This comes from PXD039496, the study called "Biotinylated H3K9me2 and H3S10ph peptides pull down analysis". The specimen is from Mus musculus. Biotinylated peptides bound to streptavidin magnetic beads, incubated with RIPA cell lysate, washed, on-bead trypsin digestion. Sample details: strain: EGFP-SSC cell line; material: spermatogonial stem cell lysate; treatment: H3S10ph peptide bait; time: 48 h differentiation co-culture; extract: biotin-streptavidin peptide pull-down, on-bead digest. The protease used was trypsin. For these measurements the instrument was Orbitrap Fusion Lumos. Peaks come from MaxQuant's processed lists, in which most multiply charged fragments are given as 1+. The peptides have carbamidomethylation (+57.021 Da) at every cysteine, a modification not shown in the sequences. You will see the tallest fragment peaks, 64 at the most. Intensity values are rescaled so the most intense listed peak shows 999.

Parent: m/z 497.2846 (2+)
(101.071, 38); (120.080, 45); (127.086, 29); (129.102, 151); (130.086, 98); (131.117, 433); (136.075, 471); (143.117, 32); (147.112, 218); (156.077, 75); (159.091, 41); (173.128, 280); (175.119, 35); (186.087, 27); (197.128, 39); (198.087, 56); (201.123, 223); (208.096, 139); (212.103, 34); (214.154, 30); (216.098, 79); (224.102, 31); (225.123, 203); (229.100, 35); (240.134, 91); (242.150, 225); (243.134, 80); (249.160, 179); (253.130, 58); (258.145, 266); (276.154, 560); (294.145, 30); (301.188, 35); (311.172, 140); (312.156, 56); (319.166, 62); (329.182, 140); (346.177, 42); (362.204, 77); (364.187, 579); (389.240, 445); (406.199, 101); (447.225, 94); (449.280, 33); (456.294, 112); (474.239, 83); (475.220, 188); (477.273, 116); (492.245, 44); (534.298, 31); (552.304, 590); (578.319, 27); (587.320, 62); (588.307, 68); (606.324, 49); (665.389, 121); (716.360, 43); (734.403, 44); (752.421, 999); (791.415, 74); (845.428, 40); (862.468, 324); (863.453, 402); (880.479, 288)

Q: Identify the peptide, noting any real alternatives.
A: IQSIYLEK, probability 0.99

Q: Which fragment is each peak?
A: 147.112 [y1], 276.154 [y2], 389.240 [y3], 552.304 [y4], 665.389 [y5], 752.421 [y6], 880.479 [y7], 242.150 [b2], 329.182 [b3], 129.102 [y1-H2O], 130.086 [y1-NH3], 258.145 [y2-H2O], 534.298 [y4-H2O], 734.403 [y6-H2O], 862.468 [y7-H2O], 863.453 [y7-NH3], 225.123 [b2-NH3], 311.172 [b3-H2O], 312.156 [b3-NH3], 587.320 [b5-H2O], 588.307 [b5-NH3], 214.154 [a2], 301.188 [a3], 173.128 [int(SI-CO)], 198.087 [int(QS-H2O)], 201.123 [int(SI)], 216.098 [int(QS)], 243.134 [int(LE)], 346.177 [int(SIY-H2O)], 364.187 [int(SIY)], 406.199 [int(YLE)], 477.273 [int(SIYL)], 492.245 [int(QSIY)], 101.071 [immonium Q], 136.075 [immonium Y]

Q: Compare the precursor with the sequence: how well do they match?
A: Expected m/z 497.2844; deviation +0.4 ppm.

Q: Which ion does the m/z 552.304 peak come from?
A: m/z: 552.304 | Ion: y4 | Description: the last 4 residues (YLEK), charge 1+